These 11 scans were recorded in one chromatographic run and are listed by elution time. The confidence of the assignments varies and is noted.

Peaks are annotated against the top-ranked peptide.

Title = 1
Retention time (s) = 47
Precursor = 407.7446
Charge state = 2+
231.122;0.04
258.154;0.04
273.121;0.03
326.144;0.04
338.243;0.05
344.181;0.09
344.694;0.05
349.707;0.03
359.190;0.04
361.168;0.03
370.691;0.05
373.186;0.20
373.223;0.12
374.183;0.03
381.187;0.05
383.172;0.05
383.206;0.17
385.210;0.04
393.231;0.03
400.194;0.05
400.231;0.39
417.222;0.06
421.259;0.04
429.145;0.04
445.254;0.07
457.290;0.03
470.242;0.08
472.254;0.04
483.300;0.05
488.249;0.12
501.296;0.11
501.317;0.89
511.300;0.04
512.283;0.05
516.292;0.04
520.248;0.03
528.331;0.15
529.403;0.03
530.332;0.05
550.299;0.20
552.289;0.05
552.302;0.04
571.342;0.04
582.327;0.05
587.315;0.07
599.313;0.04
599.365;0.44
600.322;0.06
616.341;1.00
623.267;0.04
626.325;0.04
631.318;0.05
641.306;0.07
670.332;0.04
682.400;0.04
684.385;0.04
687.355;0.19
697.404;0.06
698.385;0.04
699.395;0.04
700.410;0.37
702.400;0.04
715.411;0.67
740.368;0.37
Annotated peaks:
mz,ion
616.341,y_5
501.317,y_4
715.411,y_6
373.186,int(DTR)
697.404,y_6-18
483.300,y_4-18
472.254,int(VDTR)
599.313,y_5-17
698.385,y_6-17
Top candidate: VVDTRPK (35%); else another sequence or form (65%)

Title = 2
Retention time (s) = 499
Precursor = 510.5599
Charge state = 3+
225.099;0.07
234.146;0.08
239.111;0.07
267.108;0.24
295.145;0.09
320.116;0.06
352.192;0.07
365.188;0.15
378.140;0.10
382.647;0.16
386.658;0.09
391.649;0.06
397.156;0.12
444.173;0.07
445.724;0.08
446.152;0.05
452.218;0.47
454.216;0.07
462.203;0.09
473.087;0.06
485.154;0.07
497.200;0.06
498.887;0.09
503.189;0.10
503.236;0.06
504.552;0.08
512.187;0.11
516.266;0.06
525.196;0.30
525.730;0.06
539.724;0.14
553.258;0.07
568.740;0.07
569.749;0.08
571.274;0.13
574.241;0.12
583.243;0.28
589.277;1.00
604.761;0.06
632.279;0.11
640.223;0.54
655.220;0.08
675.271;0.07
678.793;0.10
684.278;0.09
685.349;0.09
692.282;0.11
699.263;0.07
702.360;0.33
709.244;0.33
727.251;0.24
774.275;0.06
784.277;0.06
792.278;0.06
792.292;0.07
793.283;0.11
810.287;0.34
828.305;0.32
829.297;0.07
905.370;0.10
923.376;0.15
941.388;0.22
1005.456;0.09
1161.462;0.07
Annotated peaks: nothing assigned
Top candidate: no peptide assigned

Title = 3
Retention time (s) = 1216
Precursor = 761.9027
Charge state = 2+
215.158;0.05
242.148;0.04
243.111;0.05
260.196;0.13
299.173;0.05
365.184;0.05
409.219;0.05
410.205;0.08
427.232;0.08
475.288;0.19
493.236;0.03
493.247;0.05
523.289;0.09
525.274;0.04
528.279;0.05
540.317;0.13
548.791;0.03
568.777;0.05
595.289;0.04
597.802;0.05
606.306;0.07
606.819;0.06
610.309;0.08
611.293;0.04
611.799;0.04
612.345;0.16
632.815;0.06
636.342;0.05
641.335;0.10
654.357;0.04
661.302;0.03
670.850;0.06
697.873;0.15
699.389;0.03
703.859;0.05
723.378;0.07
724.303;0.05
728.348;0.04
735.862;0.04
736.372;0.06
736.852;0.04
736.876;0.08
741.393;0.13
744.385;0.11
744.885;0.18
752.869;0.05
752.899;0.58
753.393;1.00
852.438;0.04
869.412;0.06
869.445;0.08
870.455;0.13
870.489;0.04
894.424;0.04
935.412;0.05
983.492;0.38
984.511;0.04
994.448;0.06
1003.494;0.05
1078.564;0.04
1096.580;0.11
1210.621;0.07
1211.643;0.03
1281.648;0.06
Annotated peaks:
mz,ion
753.393,p-17^2
752.899,p-18^2
983.492,y_8
540.317,b_5
741.393,y_6
523.289,b_5-17
869.445,b_8
723.378,y_6-18
597.802,y_10^2
243.111,int(NQ)
636.342,b_6-18
852.438,b_8-17
654.357,b_6
Top candidate: SKIPNNQSRSYTK (25%); else another sequence or form (75%)

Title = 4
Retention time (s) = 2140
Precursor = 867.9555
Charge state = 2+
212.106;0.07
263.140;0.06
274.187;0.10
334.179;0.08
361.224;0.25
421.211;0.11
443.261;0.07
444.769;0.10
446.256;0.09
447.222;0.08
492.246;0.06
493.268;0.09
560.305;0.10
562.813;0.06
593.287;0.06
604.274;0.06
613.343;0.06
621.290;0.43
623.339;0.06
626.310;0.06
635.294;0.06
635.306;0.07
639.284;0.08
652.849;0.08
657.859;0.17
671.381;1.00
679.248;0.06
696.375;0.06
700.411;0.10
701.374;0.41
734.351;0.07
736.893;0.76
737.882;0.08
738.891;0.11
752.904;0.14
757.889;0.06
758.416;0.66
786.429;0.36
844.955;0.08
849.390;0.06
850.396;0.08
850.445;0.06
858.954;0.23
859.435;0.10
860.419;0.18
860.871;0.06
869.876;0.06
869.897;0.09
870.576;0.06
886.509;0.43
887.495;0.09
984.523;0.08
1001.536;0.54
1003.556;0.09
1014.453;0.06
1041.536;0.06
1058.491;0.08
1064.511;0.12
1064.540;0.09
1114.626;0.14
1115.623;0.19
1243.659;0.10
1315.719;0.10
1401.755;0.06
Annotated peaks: nothing assigned
Top candidate: not identified

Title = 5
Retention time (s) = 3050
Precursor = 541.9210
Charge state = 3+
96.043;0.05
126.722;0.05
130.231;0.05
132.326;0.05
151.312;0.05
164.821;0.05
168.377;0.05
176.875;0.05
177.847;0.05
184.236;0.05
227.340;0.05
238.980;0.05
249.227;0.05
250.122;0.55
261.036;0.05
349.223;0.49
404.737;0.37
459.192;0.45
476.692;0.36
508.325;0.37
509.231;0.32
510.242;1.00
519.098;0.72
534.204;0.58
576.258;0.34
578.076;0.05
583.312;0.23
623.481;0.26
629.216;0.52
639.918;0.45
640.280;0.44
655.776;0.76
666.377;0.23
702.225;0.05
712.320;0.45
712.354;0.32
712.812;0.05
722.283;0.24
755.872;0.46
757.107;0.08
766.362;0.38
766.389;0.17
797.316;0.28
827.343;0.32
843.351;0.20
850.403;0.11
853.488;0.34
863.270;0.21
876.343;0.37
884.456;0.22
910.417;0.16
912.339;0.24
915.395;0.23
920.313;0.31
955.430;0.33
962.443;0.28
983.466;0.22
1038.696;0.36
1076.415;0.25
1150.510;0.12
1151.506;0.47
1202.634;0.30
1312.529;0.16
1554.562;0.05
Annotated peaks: nothing assigned
Top candidate: no confident match

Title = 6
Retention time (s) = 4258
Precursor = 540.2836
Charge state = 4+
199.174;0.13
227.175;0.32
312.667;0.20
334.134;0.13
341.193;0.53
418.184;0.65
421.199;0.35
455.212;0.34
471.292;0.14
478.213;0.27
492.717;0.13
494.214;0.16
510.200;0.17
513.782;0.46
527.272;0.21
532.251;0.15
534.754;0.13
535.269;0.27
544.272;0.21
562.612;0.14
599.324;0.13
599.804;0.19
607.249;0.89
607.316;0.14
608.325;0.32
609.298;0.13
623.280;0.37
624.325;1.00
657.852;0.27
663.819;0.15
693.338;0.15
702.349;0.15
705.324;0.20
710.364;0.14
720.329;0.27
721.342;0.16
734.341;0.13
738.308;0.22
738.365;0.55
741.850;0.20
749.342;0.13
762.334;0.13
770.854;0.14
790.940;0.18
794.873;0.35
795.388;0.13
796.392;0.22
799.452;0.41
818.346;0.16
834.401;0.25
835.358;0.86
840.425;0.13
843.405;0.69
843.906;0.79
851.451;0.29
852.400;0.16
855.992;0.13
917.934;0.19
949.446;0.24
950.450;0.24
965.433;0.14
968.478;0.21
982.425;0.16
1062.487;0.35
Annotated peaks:
mz,ion
624.325,y_5
738.365,y_6
341.193,y_3
227.175,b_2
527.272,y_4
312.667,y_5^2
721.342,y_6-17
Top candidate: LITFPNEGHALINNPWHGK (90%)
Modified residues: none
Elemental formula: C100H148N28O26
Matched intensity: 17%

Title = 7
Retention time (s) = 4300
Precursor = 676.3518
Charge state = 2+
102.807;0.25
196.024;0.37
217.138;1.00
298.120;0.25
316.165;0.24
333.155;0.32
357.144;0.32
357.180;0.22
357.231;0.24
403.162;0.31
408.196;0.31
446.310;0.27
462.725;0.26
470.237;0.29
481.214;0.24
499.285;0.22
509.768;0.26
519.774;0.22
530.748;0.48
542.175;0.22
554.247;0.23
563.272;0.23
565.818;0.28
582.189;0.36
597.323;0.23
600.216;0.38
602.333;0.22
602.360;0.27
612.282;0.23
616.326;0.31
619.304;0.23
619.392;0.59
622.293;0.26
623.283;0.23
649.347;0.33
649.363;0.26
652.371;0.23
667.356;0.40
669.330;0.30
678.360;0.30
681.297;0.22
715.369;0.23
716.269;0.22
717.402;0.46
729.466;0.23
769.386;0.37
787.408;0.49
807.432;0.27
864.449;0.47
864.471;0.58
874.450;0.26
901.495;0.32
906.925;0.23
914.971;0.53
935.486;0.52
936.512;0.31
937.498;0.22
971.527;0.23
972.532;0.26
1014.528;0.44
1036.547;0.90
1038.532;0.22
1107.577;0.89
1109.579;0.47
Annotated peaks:
mz,ion
217.138,a_2
1036.547,y_10
1107.577,y_11
935.486,y_9
864.449,y_8
717.402,y_7
667.356,p-18^2
470.237,b_5-18
602.360,y_6
509.768,y_10-18^2
316.165,b_3
602.333,y_12-17^2
Top candidate: MIATAFDLSLGGR (80%); else another sequence or form (20%)

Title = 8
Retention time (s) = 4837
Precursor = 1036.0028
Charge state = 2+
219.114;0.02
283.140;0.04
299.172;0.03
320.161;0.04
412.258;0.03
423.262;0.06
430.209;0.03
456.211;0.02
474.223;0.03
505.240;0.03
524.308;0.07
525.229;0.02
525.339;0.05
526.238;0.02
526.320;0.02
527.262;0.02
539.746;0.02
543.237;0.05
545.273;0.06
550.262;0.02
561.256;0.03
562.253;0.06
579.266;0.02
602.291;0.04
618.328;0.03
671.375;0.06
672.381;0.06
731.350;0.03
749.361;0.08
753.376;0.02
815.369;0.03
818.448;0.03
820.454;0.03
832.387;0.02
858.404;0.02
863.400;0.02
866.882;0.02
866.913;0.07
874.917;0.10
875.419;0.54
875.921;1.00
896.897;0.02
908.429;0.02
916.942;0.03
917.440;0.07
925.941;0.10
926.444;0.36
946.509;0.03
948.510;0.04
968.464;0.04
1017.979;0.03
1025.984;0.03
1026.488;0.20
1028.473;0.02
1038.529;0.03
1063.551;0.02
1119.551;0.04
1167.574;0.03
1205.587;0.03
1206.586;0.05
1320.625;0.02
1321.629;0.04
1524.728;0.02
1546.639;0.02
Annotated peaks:
mz,ion
749.361,b_7
524.308,y_4
545.273,b_5
423.262,y_3
602.291,b_6
320.161,b_3
731.350,b_7-18
527.262,b_5-18
219.114,b_2
Top candidate: FATPQGFSSGEQFYTYLK (75%); else another sequence or form (25%)

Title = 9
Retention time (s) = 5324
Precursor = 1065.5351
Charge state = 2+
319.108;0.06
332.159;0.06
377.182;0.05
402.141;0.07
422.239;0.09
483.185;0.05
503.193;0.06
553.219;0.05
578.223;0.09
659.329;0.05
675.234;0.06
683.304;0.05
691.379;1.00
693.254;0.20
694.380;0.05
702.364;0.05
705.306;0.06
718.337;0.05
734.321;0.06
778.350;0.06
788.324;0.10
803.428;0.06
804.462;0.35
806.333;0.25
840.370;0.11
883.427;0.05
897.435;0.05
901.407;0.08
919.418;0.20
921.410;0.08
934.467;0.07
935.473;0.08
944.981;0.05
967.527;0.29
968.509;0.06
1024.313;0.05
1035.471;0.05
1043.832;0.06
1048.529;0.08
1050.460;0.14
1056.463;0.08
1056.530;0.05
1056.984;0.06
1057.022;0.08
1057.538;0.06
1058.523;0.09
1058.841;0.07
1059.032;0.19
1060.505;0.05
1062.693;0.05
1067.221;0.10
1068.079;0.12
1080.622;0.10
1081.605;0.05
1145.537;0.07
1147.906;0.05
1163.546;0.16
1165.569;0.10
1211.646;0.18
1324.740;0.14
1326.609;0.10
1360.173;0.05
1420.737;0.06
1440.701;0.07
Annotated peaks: nothing assigned
Top candidate: no peptide assigned

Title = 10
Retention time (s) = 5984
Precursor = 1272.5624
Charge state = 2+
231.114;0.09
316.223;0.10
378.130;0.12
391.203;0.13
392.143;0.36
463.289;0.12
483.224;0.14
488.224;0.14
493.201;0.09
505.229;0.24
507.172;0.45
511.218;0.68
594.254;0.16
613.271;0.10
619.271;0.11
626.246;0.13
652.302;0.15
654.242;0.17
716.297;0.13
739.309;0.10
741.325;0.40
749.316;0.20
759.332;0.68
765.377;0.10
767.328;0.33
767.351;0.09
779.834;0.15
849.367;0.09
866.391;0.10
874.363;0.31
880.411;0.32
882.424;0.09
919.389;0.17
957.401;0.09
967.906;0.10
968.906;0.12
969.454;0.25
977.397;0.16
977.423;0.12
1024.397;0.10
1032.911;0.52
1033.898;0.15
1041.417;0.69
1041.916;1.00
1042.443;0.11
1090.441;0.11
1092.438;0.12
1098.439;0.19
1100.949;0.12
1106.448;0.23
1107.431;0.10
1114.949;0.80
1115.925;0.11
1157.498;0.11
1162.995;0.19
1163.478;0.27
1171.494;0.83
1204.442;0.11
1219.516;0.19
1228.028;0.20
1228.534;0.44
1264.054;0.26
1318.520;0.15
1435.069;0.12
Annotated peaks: nothing assigned
Top candidate: unassigned

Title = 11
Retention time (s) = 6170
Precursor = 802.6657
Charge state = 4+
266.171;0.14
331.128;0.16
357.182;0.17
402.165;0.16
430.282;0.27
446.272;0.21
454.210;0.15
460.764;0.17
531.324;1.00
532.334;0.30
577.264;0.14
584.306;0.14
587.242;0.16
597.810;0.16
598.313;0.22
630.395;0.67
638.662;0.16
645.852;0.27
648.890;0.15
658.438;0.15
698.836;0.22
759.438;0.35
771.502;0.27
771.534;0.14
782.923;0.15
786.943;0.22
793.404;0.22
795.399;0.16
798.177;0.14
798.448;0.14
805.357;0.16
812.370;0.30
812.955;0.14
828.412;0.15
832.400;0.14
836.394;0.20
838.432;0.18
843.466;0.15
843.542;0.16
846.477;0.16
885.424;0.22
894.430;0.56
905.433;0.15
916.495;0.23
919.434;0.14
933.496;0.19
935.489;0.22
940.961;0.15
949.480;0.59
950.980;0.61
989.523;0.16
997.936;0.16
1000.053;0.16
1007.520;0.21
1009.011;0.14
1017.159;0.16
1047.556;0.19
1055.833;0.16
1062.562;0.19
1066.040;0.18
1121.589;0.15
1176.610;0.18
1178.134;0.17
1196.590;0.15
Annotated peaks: nothing assigned
Top candidate: unassigned

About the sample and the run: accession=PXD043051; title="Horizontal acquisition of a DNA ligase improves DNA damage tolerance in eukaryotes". Species sampled: Adineta vaga. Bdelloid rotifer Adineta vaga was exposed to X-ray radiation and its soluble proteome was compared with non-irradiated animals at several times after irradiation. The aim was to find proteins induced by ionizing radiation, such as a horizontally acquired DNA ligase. Experimental condition: material: whole animal soluble protein extract. For digestion, trypsin was used. The measurements were made on timsTOF Pro.